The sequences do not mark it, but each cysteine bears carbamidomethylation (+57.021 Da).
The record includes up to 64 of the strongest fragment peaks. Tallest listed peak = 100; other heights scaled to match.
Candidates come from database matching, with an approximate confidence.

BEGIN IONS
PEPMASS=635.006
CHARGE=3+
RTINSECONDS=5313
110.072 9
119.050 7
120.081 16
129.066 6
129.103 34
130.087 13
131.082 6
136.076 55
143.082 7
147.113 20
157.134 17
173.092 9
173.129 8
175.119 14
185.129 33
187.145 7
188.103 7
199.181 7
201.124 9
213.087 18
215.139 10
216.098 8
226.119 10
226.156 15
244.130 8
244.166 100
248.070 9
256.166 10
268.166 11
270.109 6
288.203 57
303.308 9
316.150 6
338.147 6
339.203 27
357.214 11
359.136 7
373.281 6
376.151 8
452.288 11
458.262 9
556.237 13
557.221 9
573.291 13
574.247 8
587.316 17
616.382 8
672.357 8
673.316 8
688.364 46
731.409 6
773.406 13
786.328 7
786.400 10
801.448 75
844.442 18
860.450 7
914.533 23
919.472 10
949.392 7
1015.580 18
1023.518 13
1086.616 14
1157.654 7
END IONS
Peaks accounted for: y(1)+ +K = 147.11 | y(11)+ = 919.47 | b(5)+ = 574.25 | b(6)+ +V = 673.32 | b(7)+ +I = 786.40 | y(1)-H2O+ = 129.10 | y(1)-NH3+ = 130.09 | y(2)-NH3+ = 201.12 | y(10)-H2O+ = 844.44 | b(5)-H2O+ = 556.24 | b(5)-NH3+ = 557.22 | a(2)+ = 216.10
Top hit: [Acetyl]-SNKSDVIVVGGGISGMAAAK
Conf.: fairly confident, 90%
Chemical formula: C80H139N23O28S; Calculated monoisotopic mass: 1901.9881 Da; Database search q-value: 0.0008; Protein match: Amine oxidase [flavin-containing] B (Maob, Q8BW75); Position in protein: 2-21; Precursor neutral mass: 1901.996 Da
Likely also present: IAATILTSPDLR, 2+, precursor 635.87. Ions: y(1)+ = 175.12 | b(2)+ = 185.13 | b(3)+ = 256.17 | y(2)+ = 288.20 | b(4)+ = 357.21 | y(5)+ = 587.32 | y(6)+ = 688.36 | y(7)+ = 801.45 | y(8)+ = 914.53 | y(9)+ = 1015.58 | y(10)+ = 1086.62 | y(11)+ = 1157.65

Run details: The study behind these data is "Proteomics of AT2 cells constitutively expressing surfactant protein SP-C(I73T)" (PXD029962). The sample was sourced from Mus musculus. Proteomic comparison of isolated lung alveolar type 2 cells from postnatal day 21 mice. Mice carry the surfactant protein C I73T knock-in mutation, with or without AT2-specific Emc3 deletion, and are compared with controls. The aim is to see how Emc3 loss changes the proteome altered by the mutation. Sample details: strain: C57BL/6J; material: isolated lung alveolar type 2 cells; genotype: Sftpc I73T knock-in with Emc3 deletion in AT2 cells (I73T/CreERT;Emc3 flox/flox). Proteins were proteolysed with trypsin. Fragmentation was carried out by HCD, with Q Exactive HF as the instrument.